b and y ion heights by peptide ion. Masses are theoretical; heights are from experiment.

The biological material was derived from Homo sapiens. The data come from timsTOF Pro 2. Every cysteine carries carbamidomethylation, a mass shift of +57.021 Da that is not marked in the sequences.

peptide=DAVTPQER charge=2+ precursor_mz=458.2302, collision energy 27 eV
630.321:1.00 "y5"
529.273:0.81 "y4"
729.389:0.31 "y6"
612.299:0.29 "b6"
387.187:0.24 "b4"
432.220:0.23 "y3"
286.140:0.22 "b3"
304.162:0.16 "y2"

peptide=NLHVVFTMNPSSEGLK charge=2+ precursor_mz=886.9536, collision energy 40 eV
365.193:1.00 "b3"
563.330:0.93 "b5"
717.378:0.78 "y7"
464.262:0.75 "b4"
260.197:0.49 "y2"
1056.530:0.40 "b9"
533.293:0.34 "y5"
317.218:0.32 "y3"
710.398:0.30 "b6"
1210.577:0.28 "y11"
1408.714:0.20 "y13"
962.461:0.17 "y9"
446.261:0.17 "y4"
620.325:0.17 "y6"
1063.509:0.11 "y10"
831.421:0.08 "y8"
811.446:0.07 "b7"

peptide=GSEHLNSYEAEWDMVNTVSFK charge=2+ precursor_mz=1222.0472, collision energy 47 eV
581.329:1.00 "y5"
411.162:0.90 "b4"
888.385:0.87 "b8"
695.372:0.71 "y6"
794.441:0.71 "y7"
524.246:0.66 "b5"
480.282:0.65 "y4"
1217.507:0.61 "b11"
925.481:0.42 "y8"
1017.427:0.42 "b9"
381.213:0.34 "y3"
1226.587:0.18 "y10"

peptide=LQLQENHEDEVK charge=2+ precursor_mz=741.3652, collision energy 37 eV
246.181:1.00 "y2"
242.150:0.85 "b2"
490.251:0.62 "y4"
1127.496:0.48 "y9"
375.224:0.46 "y3"
355.234:0.44 "b3"
1240.580:0.44 "y10"
756.352:0.40 "y6"
999.438:0.21 "y8"
612.335:0.19 "b5"
619.293:0.19 "y5"
870.395:0.19 "y7"
992.480:0.19 "b8"

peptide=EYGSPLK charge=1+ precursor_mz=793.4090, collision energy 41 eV
357.250:1.00 "y3"
501.303:0.83 "y5"
350.135:0.40 "b3"
437.167:0.37 "b4"
444.282:0.33 "y4"
293.113:0.32 "b2"
260.197:0.24 "y2"
647.304:0.20 "b6"
534.219:0.09 "b5"

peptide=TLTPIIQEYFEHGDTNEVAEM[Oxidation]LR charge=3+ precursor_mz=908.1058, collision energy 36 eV
1098.997:1.00 "y18^2+"
526.324:0.94 "b5"
1042.455:0.94 "y17^2+"
822.899:0.89 "b14^2+"
978.426:0.89 "y16^2+"
758.838:0.79 "y13^2+"
639.408:0.75 "b6"
694.317:0.75 "y12^2+"
316.187:0.70 "b3"
1078.520:0.53 "y9"
1204.065:0.53 "y20^2+"
734.387:0.51 "y6"
564.281:0.45 "y4"
215.139:0.43 "b2"
1254.589:0.43 "y21^2+"
635.318:0.42 "y5"
432.218:0.38 "y7^2+"
863.429:0.21 "y7"
913.904:0.19 "y15^2+"

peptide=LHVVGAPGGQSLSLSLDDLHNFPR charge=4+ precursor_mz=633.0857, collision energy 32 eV
707.360:1.00 "y12^2+"
507.244:0.86 "y8^2+"
350.219:0.80 "b3"
663.844:0.72 "y11^2+"
763.902:0.70 "y13^2+"
563.786:0.69 "y9^2+"
419.240:0.68 "y3"
577.346:0.68 "b6"
807.418:0.66 "y14^2+"
506.309:0.62 "b5"
251.150:0.59 "b2"
533.283:0.55 "y4"
392.217:0.52 "y6^2+"
366.214:0.44 "b8^2+"
449.287:0.39 "b4"
670.342:0.38 "y5"
731.420:0.37 "b8"
898.453:0.32 "y7"
1013.480:0.31 "y8"
788.441:0.30 "b9"
783.426:0.17 "y6"
607.302:0.15 "y10^2+"
674.398:0.15 "b7"

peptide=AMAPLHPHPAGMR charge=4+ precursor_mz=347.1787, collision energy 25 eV
765.382:1.00 "y7"
434.218:0.72 "y4"
531.271:0.56 "y5"
668.330:0.38 "y6"
508.266:0.32 "y9^2+"
363.181:0.31 "y3"
383.195:0.26 "y7^2+"
451.724:0.16 "y8^2+"

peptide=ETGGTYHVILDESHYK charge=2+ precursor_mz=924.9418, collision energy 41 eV
534.267:1.00 "y4"
288.119:0.87 "b3"
891.421:0.87 "y7"
310.176:0.83 "y2"
447.235:0.80 "y3"
778.337:0.56 "y6"
446.188:0.50 "b5"
609.251:0.48 "b6"
958.463:0.41 "b9"
1186.574:0.41 "b11"
231.098:0.39 "b2"
1004.505:0.39 "y8"
1103.573:0.39 "y9"
746.310:0.22 "b7"
663.310:0.20 "y5"
845.379:0.19 "b8"

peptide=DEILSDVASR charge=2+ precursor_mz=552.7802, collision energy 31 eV
747.400:1.00 "y7"
634.315:0.99 "y6"
547.283:0.34 "y5"
358.161:0.26 "b3"
245.077:0.22 "b2"
860.484:0.19 "y8"
432.257:0.18 "y4"
471.245:0.10 "b4"
333.188:0.05 "y3"
262.151:0.05 "y2"
772.372:0.04 "b7"
673.304:0.02 "b6"
558.277:0.01 "b5"

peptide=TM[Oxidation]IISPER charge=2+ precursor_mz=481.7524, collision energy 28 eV
488.246:1.00 "y4"
714.414:0.82 "y6"
249.090:0.73 "b2"
659.343:0.50 "b6"
601.330:0.46 "y5"
475.258:0.42 "b4"
401.214:0.34 "y3"
362.174:0.31 "b3"
861.450:0.17 "y7"
788.386:0.09 "b7"

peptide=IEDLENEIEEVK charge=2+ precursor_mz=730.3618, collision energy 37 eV
358.161:1.00 "b3"
504.266:0.71 "y4"
617.350:0.53 "y5"
860.436:0.42 "y7"
746.393:0.37 "y6"
471.245:0.36 "b4"
989.479:0.31 "y8"
375.224:0.30 "y3"
714.330:0.30 "b6"
246.181:0.28 "y2"
600.288:0.27 "b5"
243.134:0.19 "b2"
956.457:0.17 "b8"
1102.563:0.16 "y9"
1346.632:0.16 "y11"
843.373:0.11 "b7"
1217.590:0.11 "y10"
1214.542:0.06 "b10"

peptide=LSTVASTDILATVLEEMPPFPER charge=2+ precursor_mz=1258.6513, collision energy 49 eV
742.388:1.00 "y6"
401.214:0.43 "y3"
401.239:0.26 "b4"
1001.551:0.25 "b10"
548.283:0.24 "y4"
775.383:0.23 "b8"
304.162:0.20 "y2"
472.277:0.20 "b5"
873.429:0.18 "y7"
888.467:0.18 "b9"
660.356:0.17 "b7"
645.336:0.16 "y5"
1002.471:0.16 "y8"
1131.514:0.12 "y9"
559.309:0.11 "b6"
1072.589:0.09 "b11"
1244.598:0.09 "y10"
1173.636:0.04 "b12"
1272.705:0.04 "b13"
1343.666:0.04 "y11"

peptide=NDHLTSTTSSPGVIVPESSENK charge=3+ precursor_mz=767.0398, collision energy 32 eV
790.358:1.00 "y7"
1002.510:0.87 "y9"
628.330:0.85 "y12^2+"
705.847:0.67 "b14^2+"
671.846:0.58 "y13^2+"
755.381:0.58 "b15^2+"
649.305:0.57 "b13^2+"
445.217:0.55 "y8^2+"
599.770:0.55 "b12^2+"
564.262:0.48 "y5"
395.682:0.46 "y7^2+"
571.260:0.44 "b11^2+"
477.230:0.43 "y4"
367.136:0.42 "b3"
480.220:0.39 "b4"
501.759:0.38 "y9^2+"
889.426:0.36 "y8"
668.300:0.34 "b6"
1044.459:0.33 "b10"
769.348:0.25 "b7"
581.268:0.21 "b5"
1255.653:0.20 "y12"
693.305:0.19 "y6"
1198.533:0.19 "b12"
957.427:0.18 "b9"
870.395:0.17 "b8"
1101.579:0.08 "y10"
1297.602:0.08 "b13"